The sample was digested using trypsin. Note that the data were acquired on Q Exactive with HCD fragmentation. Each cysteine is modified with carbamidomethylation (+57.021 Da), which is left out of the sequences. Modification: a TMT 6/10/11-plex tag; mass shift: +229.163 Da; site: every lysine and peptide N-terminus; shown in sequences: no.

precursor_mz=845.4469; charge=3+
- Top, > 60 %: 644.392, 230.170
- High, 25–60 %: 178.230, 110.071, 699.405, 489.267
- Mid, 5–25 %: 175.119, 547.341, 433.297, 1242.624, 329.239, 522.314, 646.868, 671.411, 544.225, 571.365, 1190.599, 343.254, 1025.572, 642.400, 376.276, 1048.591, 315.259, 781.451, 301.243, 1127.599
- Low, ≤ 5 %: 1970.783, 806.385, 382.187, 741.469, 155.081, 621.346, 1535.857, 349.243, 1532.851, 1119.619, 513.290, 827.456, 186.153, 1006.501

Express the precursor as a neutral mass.
Mass (neutral) 2533.319 Da, computed as (m/z − 1.00728) × 3.

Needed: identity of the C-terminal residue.
Lysine [K].

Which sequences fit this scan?
  VCPLPTTEDPGLPFHPNGK (90%)

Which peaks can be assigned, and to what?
{"Imm-H": 110.071, "internal PG": 155.081, "tag ion": 230.170, "a1": 301.243, "b1": 329.239, "y1": 376.276, "internal PFH": 382.187, "y2": 433.297, "b2": 489.267, "y7++": 513.290, "internal PTTED": 544.225, "y3": 547.341, "y4": 644.392, "y10++": 646.868, "a4": 671.411, "b4": 699.405, "y5": 781.451, "y7": 1025.572, "b8": 1127.599, "b9": 1242.624}
Likely also present: ILDAVVAQEPLHR [z=2] - y1 175.119, y4 522.314, b3 571.365, b4 642.400, b5 741.469, y9 1048.591, y10 1119.619